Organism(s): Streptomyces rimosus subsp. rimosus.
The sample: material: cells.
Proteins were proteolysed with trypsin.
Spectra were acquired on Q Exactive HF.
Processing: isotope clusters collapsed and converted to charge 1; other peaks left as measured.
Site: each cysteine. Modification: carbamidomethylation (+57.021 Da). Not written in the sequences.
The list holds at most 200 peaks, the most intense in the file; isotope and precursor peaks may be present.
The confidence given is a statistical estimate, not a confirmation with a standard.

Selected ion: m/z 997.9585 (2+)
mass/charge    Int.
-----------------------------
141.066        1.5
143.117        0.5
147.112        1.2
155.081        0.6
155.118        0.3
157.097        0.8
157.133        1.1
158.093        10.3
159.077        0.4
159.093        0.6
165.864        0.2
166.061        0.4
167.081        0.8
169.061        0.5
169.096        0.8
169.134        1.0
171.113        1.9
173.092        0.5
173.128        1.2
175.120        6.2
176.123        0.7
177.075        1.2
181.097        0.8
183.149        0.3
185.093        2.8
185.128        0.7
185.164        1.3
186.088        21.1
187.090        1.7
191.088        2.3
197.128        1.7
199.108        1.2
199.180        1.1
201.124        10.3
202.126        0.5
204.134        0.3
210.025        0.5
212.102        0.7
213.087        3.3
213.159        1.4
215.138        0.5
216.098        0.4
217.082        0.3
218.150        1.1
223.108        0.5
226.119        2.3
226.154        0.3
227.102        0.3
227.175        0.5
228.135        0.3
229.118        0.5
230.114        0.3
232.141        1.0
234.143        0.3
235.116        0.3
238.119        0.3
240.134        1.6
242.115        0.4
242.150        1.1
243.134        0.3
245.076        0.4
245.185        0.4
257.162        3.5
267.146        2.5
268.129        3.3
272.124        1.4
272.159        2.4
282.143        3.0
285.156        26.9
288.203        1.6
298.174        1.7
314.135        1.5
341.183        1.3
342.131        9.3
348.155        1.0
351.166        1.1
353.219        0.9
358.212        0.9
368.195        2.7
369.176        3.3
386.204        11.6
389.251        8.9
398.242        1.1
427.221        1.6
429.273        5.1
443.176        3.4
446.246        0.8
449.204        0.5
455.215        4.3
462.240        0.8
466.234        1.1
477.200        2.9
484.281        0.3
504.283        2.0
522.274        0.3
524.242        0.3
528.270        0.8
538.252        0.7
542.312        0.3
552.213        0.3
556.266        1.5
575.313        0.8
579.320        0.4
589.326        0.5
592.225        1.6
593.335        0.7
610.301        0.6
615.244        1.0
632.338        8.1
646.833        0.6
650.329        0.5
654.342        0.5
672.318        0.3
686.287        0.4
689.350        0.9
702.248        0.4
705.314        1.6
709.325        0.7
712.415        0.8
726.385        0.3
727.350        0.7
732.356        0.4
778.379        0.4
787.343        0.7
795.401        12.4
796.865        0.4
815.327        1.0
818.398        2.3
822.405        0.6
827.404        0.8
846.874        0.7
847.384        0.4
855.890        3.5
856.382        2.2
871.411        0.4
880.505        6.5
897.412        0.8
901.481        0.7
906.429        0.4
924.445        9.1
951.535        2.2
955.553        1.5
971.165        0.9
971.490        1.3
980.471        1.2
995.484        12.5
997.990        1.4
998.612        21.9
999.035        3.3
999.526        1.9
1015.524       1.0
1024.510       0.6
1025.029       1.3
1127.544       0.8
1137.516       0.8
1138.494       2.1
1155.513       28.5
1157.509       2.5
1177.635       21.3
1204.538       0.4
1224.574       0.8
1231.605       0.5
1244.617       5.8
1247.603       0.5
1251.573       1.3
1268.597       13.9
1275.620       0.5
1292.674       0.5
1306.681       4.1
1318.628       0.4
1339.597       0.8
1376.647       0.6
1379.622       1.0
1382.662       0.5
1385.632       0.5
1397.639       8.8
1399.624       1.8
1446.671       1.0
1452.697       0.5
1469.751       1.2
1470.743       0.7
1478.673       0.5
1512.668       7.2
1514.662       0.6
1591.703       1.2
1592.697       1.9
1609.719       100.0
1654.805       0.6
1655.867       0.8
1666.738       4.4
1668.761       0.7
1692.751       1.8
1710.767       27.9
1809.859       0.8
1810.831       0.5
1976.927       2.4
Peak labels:
- y1 +R, 175.120
- y2 +L, 288.203
- y3 +T, 389.251
- y4 +D, 504.283
- y5 +A, 575.313
- y6 +G, 632.338
- y7 +Y, 795.401
- y8 +E, 924.445
- y9 +A, 995.484
- y10 +C, 1155.513
- y11 +I, 1268.597
- y12 +E, 1397.639
- y13 +D, 1512.668
- y14 +P, 1609.719
- y15 +T, 1710.767
- y15++, 855.890
- b2 +NA, 186.088
- b3 +V, 285.156
- b4 +T, 386.204
- y7-NH3, 778.379
- y8-H2O, 906.429
- y10-NH3, 1138.494
- y11-NH3, 1251.573
- y12-H2O, 1379.622
- y14-H2O, 1591.703
- y14-NH3, 1592.697
- y15-H2O, 1692.751
- b2-NH3, 169.061
- b3-H2O, 267.146
- b3-NH3, 268.129
- b4-H2O, 368.195
- b4-NH3, 369.176
- b5-NH3, 466.234
- b8-H2O, 822.405
- a2, 158.093
- a3, 257.162
- a4, 358.212
- internal-AV-CO, 143.117
- internal-AV, 171.113
- internal-VT-CO, 173.128
- internal-TP-H2O, 181.097
- internal-PD-CO, 185.093
- internal-TL-H2O, 197.128
- internal-TP, 199.108
- internal-VT, 201.124
- internal-PD, 213.087
- internal-TL, 215.138
- internal-DT, 217.082
- internal-EI, 243.134
- internal-DE, 245.076
- internal-AVT, 272.159
- internal-VTP, 298.174
- internal-TPD, 314.135
- internal-PDE, 342.131
- internal-TPDE, 443.176
- internal-PDEI, 455.215
- internal-PDEIC, 615.244
- internal-PDEICA, 686.287
- y1 13C, 176.123
- b2 13C, 187.090
- internal-VT 13C, 202.126
Ranking:
- NAVTPDEICAEYGADTLR: 99%
Modified residues: only the fixed ones | Theoretical neutral mass: 1993.9051 Da | Intensity explained: 69% | Backbone bonds with an ion: 16 of 17 | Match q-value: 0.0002 | Protein match: Leucine--tRNA ligase (leuS, A0ABY3Z6D1) | Location: 740-757 | Measured neutral mass: 1993.902 Da | Residues whose order the peaks leave open: N1-A2